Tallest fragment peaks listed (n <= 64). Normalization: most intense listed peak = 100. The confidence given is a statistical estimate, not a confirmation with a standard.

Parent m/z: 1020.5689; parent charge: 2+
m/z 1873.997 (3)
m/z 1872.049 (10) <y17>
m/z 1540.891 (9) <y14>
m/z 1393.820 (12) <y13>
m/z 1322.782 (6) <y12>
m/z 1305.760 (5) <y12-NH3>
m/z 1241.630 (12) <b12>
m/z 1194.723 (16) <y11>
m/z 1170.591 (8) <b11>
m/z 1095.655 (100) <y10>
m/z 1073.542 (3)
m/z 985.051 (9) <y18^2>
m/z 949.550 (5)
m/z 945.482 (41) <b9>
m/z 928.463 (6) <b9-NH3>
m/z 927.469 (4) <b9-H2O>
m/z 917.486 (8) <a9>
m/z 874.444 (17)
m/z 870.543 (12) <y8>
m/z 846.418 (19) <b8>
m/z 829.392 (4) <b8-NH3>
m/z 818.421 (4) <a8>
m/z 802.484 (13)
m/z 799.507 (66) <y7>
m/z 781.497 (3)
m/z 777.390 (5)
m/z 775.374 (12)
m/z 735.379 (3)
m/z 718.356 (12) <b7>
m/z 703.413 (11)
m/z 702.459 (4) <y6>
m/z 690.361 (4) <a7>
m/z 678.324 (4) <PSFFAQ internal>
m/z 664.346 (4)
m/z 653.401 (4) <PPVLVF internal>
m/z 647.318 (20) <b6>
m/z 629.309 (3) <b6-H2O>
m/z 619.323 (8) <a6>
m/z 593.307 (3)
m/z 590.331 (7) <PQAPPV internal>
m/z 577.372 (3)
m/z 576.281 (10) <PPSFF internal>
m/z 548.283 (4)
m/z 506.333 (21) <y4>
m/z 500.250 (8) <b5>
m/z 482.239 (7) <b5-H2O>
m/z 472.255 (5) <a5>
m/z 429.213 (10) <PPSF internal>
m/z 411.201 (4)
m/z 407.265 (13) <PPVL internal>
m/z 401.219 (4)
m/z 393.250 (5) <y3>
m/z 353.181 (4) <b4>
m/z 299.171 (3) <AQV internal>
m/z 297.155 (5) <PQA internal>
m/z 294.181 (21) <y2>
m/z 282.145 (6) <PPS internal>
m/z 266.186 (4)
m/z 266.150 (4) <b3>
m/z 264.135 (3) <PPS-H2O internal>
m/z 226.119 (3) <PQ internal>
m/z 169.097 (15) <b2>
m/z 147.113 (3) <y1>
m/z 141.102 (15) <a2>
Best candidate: APPSFFAQVPQAPPVLVFK
ID confidence: almost certain, 99%
PTMs: none
Formula: C101H150N22O23
Error: -0.6 ppm
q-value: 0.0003
Organism: Rattus norvegicus
Neutral mass: 2039.123 Da
Residues the ladder does not order: P10-Q11, P14-V15

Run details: Species sampled: Rattus norvegicus. Recorded for this sample: strain: Sprague-Dawley; material: liver; treatment: none (standard diet alone); dose: 0 mg/kg body weight; medium: standard diet; time: 12 weeks. Digested with trypsin. The instrument in this experiment was Q Exactive; ions were fragmented by HCD.